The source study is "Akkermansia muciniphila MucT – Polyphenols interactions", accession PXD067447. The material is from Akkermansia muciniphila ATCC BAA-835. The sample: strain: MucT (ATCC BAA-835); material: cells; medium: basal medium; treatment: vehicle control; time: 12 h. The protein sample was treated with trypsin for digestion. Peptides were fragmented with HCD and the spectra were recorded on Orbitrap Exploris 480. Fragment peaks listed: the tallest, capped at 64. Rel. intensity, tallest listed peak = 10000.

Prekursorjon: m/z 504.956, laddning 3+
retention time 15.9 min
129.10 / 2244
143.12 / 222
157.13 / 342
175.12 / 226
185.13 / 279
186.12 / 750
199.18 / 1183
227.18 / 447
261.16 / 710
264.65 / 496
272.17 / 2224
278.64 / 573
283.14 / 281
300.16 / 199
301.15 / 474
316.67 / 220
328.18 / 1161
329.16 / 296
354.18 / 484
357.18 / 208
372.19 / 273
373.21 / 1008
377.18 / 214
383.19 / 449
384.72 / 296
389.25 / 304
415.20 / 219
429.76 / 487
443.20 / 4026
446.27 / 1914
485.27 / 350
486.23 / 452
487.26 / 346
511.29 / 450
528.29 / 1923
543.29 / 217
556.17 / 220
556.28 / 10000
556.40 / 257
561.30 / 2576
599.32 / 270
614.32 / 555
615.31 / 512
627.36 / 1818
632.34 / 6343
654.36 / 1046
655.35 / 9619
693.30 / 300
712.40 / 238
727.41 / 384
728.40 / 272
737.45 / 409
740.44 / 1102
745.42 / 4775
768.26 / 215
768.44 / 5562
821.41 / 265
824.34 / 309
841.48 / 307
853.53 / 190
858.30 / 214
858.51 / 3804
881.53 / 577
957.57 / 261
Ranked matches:
- RGDNLVIIADGKNK [0.99]
Formula: C64H113N21O21
Theoretical neutral mass: 1511.8420 Da
Share of listed intensity explained: 87%
Cleavages seen: 10 of 13
Protein match: alpha-L-fucosidase (Amuc_0392, B2UNB9)
Location: 509-522
Protein's organism: Akkermansia muciniphila
Annotation: y2 = 261.16 | y3 = 389.25 | y4 = 446.27 | y5 = 561.30 | y6 = 632.34 | y6++ = 316.67 | y7 = 745.42 | y7++ = 373.21 | y8 = 858.51 | y8++ = 429.76 | y9 = 957.57 | b3 = 329.16 | b4 = 443.20 | b5 = 556.28 | b5++ = 278.64 | b6 = 655.35 | b6++ = 328.18 | b7 = 768.44 | b7++ = 384.72 | b8 = 881.53 | y1-H2O = 129.10 | y5-H2O = 543.29 | y6-H2O = 614.32 | y6-NH3 = 615.31 | y7-H2O = 727.41 | y7-NH3 = 728.40 | y8-NH3 = 841.48 | a5 = 528.29 | a6 = 627.36 | a7 = 740.44 | a8 = 853.53 | int. IA-CO = 157.13 | int. IA = 185.13 | int. GK = 186.12 | int. II-CO = 199.18 | int. II = 227.18 | int. DGK = 301.15 | int. IADG = 357.18 | int. ADGK = 372.19